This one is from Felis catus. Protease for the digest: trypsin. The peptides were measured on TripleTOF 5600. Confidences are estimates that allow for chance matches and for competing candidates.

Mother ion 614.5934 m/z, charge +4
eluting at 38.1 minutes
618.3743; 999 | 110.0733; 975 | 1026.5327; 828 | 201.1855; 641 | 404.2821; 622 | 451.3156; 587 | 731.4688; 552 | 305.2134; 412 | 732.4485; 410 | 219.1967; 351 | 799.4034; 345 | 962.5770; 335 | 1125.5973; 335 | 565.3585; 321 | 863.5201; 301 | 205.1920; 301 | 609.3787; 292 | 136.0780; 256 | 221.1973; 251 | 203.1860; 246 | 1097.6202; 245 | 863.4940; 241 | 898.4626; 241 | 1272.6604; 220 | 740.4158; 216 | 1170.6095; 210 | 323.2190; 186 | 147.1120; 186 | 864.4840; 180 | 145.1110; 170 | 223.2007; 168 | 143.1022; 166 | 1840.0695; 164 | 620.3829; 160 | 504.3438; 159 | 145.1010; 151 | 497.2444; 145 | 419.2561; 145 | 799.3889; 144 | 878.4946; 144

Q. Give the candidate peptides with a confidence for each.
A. (itraq8)-NHQDVAGVFALSSFLNK(itraq8)
Confidence: almost certain

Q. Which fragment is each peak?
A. 451.3156 is y1, 565.3585 is y2, 419.2561 is b1, 799.4034 is b4, 898.4626 is b5, 1026.5327 is b7, 1125.5973 is b8, 1272.6604 is b9, 110.0733 is imm H, 305.2134 is cleaved tag

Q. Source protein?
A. palmitoyl-protein hydrolase (LYPLAL1, A0ABI7W568), residues 138 to 154.

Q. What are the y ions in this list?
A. y1 and y2.

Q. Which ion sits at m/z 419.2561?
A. The ion b1 gives the peak at m/z 419.2561; it corresponds to the first residue (N), charge 1+.